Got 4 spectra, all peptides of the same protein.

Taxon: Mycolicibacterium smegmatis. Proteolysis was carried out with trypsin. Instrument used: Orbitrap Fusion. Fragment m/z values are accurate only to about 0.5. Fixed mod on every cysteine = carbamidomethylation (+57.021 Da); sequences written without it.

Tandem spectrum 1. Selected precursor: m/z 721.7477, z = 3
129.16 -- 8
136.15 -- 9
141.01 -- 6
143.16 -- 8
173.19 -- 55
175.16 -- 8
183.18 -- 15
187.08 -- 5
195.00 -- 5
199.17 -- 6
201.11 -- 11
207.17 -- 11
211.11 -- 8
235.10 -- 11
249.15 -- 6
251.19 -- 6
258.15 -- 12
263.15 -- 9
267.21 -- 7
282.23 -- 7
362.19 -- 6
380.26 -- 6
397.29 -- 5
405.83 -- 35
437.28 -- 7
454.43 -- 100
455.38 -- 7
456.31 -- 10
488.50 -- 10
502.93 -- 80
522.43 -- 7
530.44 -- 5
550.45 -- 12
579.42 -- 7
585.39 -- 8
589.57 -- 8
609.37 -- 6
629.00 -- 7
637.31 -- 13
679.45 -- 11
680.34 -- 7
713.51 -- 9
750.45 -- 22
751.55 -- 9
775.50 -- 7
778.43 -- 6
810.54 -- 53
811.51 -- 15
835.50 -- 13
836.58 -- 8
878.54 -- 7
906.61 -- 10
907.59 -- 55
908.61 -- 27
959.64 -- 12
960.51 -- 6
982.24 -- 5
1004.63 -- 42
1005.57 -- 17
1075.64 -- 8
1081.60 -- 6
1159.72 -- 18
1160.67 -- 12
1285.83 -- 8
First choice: SIGIEHLKPIAPPPQEALPR
Reliability: secure
Assignments: 454.43 -> y8++ | 502.93 -> y9++ | 907.59 -> y8+ | 173.19 -> a2+ | 810.54 -> y7+ | 1004.63 -> y9+ | 405.83 -> y7++ | 908.61 -> y8+ isotope | 750.45 -> b7+ | 1159.72 -> b11+ | 1005.57 -> y9+ isotope | 811.51 -> y7+ isotope | 183.18 -> b2-H2O+ | 637.31 -> b6+ | 1160.67 -> b11+ isotope | 258.15 -> b3+ | 201.11 -> b2+ | 488.50 -> b9++ | 456.31 -> y4+ | 713.51 -> y6+ | 751.55 -> b7+ isotope | 1285.83 -> y12+ | 585.39 -> y5+ | 175.16 -> y1+ | 1075.64 -> y10+ | 629.00 -> b12++ | 878.54 -> b8+ | 609.37 -> a6+ | 982.24 -> y18++

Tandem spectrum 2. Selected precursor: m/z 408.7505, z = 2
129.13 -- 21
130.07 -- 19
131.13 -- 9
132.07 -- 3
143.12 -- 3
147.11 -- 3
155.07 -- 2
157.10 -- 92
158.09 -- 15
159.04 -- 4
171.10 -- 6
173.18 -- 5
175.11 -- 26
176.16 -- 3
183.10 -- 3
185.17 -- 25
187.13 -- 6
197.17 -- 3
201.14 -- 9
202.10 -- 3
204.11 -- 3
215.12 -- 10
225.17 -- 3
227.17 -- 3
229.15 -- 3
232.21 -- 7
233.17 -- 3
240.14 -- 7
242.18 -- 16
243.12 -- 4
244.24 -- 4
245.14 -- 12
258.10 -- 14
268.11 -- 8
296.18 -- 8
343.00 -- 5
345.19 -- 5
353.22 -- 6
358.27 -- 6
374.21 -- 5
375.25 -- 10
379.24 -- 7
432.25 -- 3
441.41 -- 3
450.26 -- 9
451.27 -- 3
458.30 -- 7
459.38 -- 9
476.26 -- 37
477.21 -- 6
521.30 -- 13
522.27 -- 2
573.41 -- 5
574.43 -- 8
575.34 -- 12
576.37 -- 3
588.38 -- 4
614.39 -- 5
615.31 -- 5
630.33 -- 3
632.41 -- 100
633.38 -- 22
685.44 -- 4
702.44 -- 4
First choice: ALGVTLSR
Reliability: secure
Assignments: 632.41 -> y6+ | 157.10 -> a2+ | 476.26 -> y4+ | 175.11 -> y1+ | 185.17 -> b2+ | 633.38 -> y6+ isotope | 242.18 -> b3+ | 575.34 -> y5+ | 245.14 -> y2-NH3+ | 375.25 -> y3+ | 458.30 -> y4-H2O+ | 477.21 -> y4+ isotope | 576.37 -> y5+ isotope

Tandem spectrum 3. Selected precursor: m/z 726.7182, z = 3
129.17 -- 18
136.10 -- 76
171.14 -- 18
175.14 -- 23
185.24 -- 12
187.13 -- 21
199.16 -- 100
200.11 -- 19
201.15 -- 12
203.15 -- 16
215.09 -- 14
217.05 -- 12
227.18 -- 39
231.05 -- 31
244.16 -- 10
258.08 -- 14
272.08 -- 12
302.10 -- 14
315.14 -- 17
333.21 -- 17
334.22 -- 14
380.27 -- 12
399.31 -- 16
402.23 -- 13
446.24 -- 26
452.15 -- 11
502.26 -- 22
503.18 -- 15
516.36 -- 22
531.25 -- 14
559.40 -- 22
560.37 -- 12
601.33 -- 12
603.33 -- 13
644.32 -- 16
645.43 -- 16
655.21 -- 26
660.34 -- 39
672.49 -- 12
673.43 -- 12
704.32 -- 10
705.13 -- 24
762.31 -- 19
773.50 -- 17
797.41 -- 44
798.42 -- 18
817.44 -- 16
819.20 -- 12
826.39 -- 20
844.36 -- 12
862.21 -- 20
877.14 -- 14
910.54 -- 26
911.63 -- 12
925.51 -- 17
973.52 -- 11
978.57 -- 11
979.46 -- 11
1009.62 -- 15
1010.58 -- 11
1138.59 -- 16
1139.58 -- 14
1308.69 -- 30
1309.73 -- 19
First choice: IITEAQDVGLEVIHEENLR
Reliability: secure
Assignments: 199.16 -> a2+ | 797.41 -> y6+ | 660.34 -> y5+ | 227.18 -> b2+ | 1308.69 -> y11+ | 910.54 -> y7+ | 655.21 -> y11++ | 175.14 -> y1+ | 826.39 -> y14++ | 1309.73 -> y11+ isotope | 798.42 -> y6+ isotope | 399.31 -> y6++ | 1138.59 -> y9+ | 1009.62 -> y8+ | 531.25 -> y4+ | 1139.58 -> y9+ isotope | 402.23 -> y3+ | 911.63 -> y7+ isotope | 1010.58 -> y8+ isotope | 704.32 -> y12++

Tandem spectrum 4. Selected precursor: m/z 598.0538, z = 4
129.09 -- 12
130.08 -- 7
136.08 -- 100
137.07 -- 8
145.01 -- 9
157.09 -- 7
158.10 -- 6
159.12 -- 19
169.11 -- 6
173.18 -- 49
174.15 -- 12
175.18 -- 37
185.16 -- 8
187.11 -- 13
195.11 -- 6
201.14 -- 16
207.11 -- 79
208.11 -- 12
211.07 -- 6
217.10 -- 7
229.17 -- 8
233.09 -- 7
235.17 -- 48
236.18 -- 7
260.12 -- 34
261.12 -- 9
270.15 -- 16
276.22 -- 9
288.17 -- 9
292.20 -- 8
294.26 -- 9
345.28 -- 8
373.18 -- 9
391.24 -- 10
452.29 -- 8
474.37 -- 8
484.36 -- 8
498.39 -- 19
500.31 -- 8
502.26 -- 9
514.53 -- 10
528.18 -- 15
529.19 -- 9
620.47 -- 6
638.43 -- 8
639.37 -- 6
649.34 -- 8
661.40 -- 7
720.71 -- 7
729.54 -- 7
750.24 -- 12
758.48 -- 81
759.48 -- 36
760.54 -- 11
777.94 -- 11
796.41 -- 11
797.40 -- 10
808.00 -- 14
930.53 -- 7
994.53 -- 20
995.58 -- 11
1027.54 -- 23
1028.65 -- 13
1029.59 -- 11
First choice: AYVSGDLEPHGVHPGDPYPLLR
Reliability: secure
Assignments: 136.08 -> Y immonium | 758.48 -> y6+ | 207.11 -> a2+ | 235.17 -> b2+ | 175.18 -> y1+ | 759.48 -> y6+ isotope | 1027.54 -> y9+ | 498.39 -> y4+ | 270.15 -> y2-H2O+ | 777.94 -> y14++ | 514.53 -> y9++ | 288.17 -> y2+ | 157.09 -> y1-H2O+ | 930.53 -> y8+ | 217.10 -> b2-H2O+ | 661.40 -> y5+ | 729.54 -> y13++

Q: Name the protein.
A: Cyclopropane fatty-acyl-phospholipid synthase (MSMEI_6119, I7FML1).

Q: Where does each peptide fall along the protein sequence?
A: AYVSGDLEPHGVHPGDPYPLLR (74-95), SIGIEHLKPIAPPPQEALPR (117-136), ALGVTLSR (232-239), IITEAQDVGLEVIHEENLR (343-361).

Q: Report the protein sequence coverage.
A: 16% of the sequence (69 out of 437 residues).